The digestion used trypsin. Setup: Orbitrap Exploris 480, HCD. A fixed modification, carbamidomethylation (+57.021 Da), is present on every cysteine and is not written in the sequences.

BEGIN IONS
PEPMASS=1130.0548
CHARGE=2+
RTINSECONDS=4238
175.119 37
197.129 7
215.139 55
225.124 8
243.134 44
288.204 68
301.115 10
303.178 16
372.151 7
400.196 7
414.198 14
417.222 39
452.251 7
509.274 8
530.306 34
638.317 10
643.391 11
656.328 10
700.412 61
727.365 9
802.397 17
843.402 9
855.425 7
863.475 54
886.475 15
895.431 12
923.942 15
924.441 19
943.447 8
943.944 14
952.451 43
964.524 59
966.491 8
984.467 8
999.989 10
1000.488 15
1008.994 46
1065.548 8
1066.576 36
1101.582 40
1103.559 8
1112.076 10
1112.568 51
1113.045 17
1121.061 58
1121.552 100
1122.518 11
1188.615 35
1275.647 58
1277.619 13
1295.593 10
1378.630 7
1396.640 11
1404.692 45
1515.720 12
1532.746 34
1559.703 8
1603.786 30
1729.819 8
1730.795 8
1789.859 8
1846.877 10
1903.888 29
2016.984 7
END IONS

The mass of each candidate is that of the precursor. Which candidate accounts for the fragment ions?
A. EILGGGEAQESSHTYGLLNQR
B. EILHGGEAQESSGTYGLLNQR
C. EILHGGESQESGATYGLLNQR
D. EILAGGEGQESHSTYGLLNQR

Selected: A, EILGGGEAQESSHTYGLLNQR.

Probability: 0.99
Annotated peaks: y1 at 175.119, a2 at 215.139, b2-H2O at 225.124, b2 at 243.134, internal GGGE at 301.115, y2 at 303.178, y3-NH3 at 400.196, y3 at 417.222, b5-H2O at 452.251, b6-H2O at 509.274, y4 at 530.306, y5 at 643.391, b7 at 656.328, y6 at 700.412, b8 at 727.365, y14++ at 802.397, b9 at 855.425, y7 at 863.475, y16++ at 895.431, y17++ at 923.942, y17++ M+1 at 924.441, y18-H2O++ at 943.447, y18-NH3++ at 943.944, y18++ at 952.451, y8 at 964.524, b10 at 984.467, y19-H2O++ at 999.989, y19-NH3++ at 1000.488, y19++ at 1008.994, y9 at 1101.582, prec-H2O++ at 1121.061, prec-NH3++ at 1121.552, y10 at 1188.615, y11 at 1275.647, b13 at 1295.593, b14-H2O at 1378.630, b14 at 1396.640, y12 at 1404.692, y13-NH3 at 1515.720, y13 at 1532.746, b15 at 1559.703, y14 at 1603.786, b17 at 1729.819, y16 at 1789.859, y17 at 1846.877, y18 at 1903.888, y19 at 2016.984